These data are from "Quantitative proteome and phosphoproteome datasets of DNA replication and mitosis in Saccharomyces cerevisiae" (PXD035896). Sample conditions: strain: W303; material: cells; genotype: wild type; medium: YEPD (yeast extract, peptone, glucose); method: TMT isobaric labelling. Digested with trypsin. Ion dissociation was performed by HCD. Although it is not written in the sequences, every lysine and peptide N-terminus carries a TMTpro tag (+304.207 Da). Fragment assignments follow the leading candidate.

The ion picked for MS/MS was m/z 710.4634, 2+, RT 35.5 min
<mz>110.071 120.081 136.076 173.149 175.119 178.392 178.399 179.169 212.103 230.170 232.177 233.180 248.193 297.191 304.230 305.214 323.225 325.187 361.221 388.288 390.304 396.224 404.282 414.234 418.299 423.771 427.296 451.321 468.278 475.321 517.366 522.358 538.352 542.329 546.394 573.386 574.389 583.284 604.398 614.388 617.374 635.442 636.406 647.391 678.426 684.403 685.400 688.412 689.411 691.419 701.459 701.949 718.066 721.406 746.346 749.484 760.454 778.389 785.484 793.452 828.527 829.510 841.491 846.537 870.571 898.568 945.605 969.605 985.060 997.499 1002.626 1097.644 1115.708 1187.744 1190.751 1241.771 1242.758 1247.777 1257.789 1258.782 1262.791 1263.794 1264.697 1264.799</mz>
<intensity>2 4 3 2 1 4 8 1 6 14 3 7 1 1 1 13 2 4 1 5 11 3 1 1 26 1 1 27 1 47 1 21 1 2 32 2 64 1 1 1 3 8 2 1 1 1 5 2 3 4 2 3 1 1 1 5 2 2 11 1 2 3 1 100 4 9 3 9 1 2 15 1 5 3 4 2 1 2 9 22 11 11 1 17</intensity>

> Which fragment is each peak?
451.321 y1 +K; 522.358 y2 +A; 635.442 y3 +I; 749.484 y4 +N; 846.537 y5 +P; 423.771 y5^2+; 945.605 y6 +V; 1002.626 y7 +G; 418.299 b1 +L; 475.321 b2 +G; 574.389 b3 +V; 785.484 b5 +PN; 898.568 b6 +I; 969.605 b7 +A; 829.510 y5-NH3; 390.304 a1; 546.394 a3; 870.571 a6; 701.459 parent-H2O^2+; 701.949 parent-NH3^2+; 212.103 PN internal; 325.187 PNI internal; 396.224 PNIA internal; 305.214 intact tag

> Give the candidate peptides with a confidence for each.
1) LGVPNIAK: secure

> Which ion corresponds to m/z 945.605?
At m/z 945.605 the ion is y6, which denotes the last 6 residues (VPNIAK), charge 1+.

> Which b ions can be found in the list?
b1, b2, b3, b5, b6 and b7.

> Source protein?
Serine/threonine-protein kinase HAL5 (HAL5, P38970), residues 84 to 91.

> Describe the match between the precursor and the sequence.
theoretical_mz=710.4626; error=+1.1 ppm.